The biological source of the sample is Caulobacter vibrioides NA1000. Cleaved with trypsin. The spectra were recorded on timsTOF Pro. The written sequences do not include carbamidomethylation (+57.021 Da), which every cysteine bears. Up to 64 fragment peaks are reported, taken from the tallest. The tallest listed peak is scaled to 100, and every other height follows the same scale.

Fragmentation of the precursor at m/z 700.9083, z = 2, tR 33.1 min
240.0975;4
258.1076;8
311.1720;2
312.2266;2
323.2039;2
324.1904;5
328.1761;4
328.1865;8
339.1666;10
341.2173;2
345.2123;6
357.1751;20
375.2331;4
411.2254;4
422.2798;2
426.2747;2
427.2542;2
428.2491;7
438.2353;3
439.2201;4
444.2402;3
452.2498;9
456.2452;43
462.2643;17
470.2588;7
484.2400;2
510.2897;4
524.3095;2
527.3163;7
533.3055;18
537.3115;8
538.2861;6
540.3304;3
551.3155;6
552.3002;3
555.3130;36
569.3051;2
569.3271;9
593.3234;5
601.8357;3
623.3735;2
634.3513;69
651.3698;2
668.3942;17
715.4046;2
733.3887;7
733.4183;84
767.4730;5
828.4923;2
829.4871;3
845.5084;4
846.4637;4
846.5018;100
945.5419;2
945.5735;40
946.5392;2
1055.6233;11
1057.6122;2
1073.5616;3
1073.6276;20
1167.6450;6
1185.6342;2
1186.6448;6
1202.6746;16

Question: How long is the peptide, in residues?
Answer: The peptide is 13 residues long.

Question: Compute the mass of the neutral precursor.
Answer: The m/z less the proton mass (1.00728), all multiplied by 2, is 1399.802 Da.

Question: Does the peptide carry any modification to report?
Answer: Negative.

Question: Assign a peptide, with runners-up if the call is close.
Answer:
* VVEQVIVTASTVR, probability 99%

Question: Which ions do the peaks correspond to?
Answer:
* 375.2331 = y3
* 462.2643 = y4
* 533.3055 = y5
* 634.3513 = y6
* 733.4183 = y7
* 846.5018 = y8
* 945.5735 = y9
* 1073.6276 = y10
* 537.3115 = y10++
* 1202.6746 = y11
* 601.8357 = y11++
* 651.3698 = y12++
* 328.1865 = b3
* 456.2452 = b4
* 555.3130 = b5
* 668.3942 = b6
* 767.4730 = b7
* 715.4046 = y7-H2O
* 828.4923 = y8-H2O
* 829.4871 = y8-NH3
* 1055.6233 = y10-H2O
* 1185.6342 = y11-NH3
* 593.3234 = y11-NH3++
* 438.2353 = b4-H2O
* 439.2201 = b4-NH3
* 538.2861 = b5-NH3
* 428.2491 = a4
* 527.3163 = a5
* 240.0975 = EQ-H2O internal
* 258.1076 = EQ internal
* 312.2266 = VIV internal
* 339.1666 = VEQ-H2O internal
* 341.2173 = QVI internal
* 357.1751 = VEQ internal
* 470.2588 = EQVI internal

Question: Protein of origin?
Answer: TonB-dependent receptor (CCNA_00210, A0A0H3C4Q2), residues 32 to 44.